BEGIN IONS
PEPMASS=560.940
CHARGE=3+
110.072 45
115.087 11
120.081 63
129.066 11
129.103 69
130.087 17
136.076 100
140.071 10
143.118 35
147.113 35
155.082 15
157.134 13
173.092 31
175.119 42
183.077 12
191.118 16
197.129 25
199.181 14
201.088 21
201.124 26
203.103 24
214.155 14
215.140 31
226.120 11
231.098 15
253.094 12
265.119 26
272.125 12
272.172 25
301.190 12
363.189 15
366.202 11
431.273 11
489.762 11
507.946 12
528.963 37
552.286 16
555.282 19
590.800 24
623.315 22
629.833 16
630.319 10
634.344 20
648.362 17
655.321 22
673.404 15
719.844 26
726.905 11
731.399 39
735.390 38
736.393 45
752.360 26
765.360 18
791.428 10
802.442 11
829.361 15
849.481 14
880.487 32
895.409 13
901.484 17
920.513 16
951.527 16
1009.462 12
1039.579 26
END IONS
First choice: ELEEAMAGERDKFR (90%)
Modifications: none | Calculated monoisotopic mass: 1679.7937 Da | Share of listed intensity explained: 16% | Bonds covered: 6 of 13 | From protein: Lamin-B2 (LMNB2, Q03252) | Residues: 337-350 | Protein's organism: Homo sapiens | Residues whose order the peaks leave open: E1-L2, A7-F13
Assignments: immonium F = 120.081, y1 = 175.119, a2 = 215.140, y12^2 = 719.844, y10^2 = 590.800, y11^2 = 655.321, y9^2 = 555.282, y8^2 = 489.762

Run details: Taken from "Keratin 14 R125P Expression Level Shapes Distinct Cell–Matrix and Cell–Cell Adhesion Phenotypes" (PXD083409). Species: Homo sapiens. Conditions of this sample: material: integrin adhesion complexes from keratinocytes; time: 72 h culture; extract: DTBP-crosslinked integrin adhesion complex isolation, in-gel trypsin digestion. For digestion, trypsin was used. Mass spectrometer: Q Exactive HF.